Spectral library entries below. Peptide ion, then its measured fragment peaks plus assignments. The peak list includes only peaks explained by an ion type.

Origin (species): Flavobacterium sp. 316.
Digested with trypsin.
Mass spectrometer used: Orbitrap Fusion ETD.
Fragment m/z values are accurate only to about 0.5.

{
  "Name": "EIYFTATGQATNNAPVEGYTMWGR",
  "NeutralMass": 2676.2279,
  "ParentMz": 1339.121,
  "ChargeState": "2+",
  "ms2": [[136.12, 100, "imm. Y"], [175.24, 26, "y1"], [215.16, 58, "a2"], [232.21, 60, "y2"], [243.14, 61, "b2"], [388.14, 29, "b3-H2O"], [401.34, 19, "y3-NH3"], [406.32, 30, "b3"], [418.22, 34, "y3"], [549.28, 21, "y4"], [650.41, 43, "y5"], [707.39, 18, "b6-H2O"], [813.35, 23, "y6"], [870.35, 45, "y7"], [999.48, 28, "y8"], [1195.50, 58, "y10"], [1266.56, 18, "y11"]]
}
ID confidence: high, 99%

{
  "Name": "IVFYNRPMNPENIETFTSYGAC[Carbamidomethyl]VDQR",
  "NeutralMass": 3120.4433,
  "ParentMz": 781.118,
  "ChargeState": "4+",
  "ms2": [[120.24, 35, "imm. F"], [136.14, 98, "imm. Y"], [175.12, 21, "y1"], [185.23, 92, "a2"], [213.23, 58, "b2"], [286.21, 14, "y2-NH3"], [303.26, 95, "y2"], [418.29, 19, "y3"], [517.31, 20, "y4"], [677.36, 34, "y5"], [678.47, 15, "y5 isotope"], [738.62, 15, "b12++"], [748.38, 19, "y6"], [805.38, 100, "y7"], [806.39, 40, "y7 isotope"], [968.45, 32, "y8"], [969.38, 20, "y8 isotope"], [1055.46, 29, "y9"], [1135.55, 23, "b9"], [1136.55, 19, "b9 isotope"], [1156.52, 14, "y10"]]
}
ID confidence: high, 99%

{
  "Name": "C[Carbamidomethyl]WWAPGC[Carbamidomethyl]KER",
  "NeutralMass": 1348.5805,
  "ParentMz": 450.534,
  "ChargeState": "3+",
  "ms2": [[133.05, 22, "a1"], [157.08, 100, "y1-H2O"], [159.07, 39, "imm. W"], [175.17, 22, "y1"], [319.15, 44, "a2"], [347.16, 11, "b2"], [373.74, 72, "y6++"], [432.35, 13, "y3"], [592.39, 16, "y4"], [649.36, 40, "y5"], [746.37, 48, "y6"], [747.38, 15, "y6 isotope"], [817.40, 11, "y7"]]
}
ID confidence: high, 99%